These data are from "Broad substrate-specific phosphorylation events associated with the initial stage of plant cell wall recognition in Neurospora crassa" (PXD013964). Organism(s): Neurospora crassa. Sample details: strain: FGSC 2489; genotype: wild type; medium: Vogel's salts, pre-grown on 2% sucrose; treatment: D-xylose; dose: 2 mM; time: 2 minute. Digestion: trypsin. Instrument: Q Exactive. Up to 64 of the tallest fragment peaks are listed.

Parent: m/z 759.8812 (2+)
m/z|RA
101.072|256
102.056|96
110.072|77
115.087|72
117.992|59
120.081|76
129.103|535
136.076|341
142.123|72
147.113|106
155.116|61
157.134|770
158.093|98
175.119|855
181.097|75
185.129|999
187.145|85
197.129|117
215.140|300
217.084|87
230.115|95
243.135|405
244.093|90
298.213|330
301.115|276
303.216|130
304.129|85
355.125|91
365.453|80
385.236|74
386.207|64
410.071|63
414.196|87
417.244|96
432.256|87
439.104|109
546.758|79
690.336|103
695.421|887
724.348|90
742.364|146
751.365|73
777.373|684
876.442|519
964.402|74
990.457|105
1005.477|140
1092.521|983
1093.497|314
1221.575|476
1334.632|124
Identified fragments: {"147.113": "y1", "303.216": "y2", "432.256": "y3", "690.336": "y5", "777.373": "y6", "876.442": "y7", "1005.477": "y8", "1092.521": "y9", "546.758": "y9^2", "1221.575": "y10", "1334.632": "y11", "185.129": "b2", "298.213": "b3", "129.103": "y1-18", "157.134": "a2", "751.365": "precursor-17^2", "215.140": "int. LE-28", "217.084": "int. ES", "243.135": "int. LE", "102.056": "imm. E"}
Best hit: ALLESEVSEEERK
Estimated probability: 0.90
PTMs: none
Error: -6.2 ppm
Protein's organism: Neurospora crassa
Residues the ladder does not order: A1-L2